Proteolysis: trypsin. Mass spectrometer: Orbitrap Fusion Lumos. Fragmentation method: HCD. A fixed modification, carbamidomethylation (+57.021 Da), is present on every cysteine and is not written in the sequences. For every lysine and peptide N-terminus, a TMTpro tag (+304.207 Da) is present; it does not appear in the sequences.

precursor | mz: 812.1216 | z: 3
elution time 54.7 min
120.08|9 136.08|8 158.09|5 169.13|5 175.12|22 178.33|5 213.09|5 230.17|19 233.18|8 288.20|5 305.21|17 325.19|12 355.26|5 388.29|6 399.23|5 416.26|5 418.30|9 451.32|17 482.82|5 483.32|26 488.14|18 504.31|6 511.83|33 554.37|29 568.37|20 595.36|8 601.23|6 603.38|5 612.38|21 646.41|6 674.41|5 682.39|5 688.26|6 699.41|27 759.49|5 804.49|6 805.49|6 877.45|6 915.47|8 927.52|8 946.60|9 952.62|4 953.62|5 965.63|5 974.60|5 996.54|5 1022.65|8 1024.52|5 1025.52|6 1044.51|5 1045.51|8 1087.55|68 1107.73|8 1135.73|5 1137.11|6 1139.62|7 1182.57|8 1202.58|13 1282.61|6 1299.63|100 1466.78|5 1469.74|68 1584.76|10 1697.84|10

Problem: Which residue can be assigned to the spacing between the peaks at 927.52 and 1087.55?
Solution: The peaks are 160.03 apart, matching cysteine (C) with carbamidomethylation with residue mass 160.03.

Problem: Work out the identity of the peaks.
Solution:
- 158.09: y1-NH3
- 175.12: y1
- 213.09: internal PD
- 288.20: y2
- 305.21: cleaved tag
- 325.19: internal PVQ
- 399.23: y3-NH3
- 416.26: y3
- 483.32: b3^2+
- 488.14: internal PDCD
- 511.83: b4^2+
- 568.37: b5^2+
- 595.36: y5-NH3
- 601.23: internal PDCDI
- 612.38: y5
- 674.41: b7^2+
- 682.39: y6-NH3
- 688.26: internal PDCDIS
- 699.41: y6
- 927.52: y8
- 965.63: b3
- 1022.65: b4
- 1087.55: y9
- 1107.73: a5
- 1135.73: b5
- 1202.58: y10
- 1282.61: y11-NH3
- 1299.63: y11
- 1469.74: y13
- 1584.76: y14
- 1697.84: y15

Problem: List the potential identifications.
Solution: KLDGIPDCDISPVQIR
Certainty: 0.99
Could also be: nothing close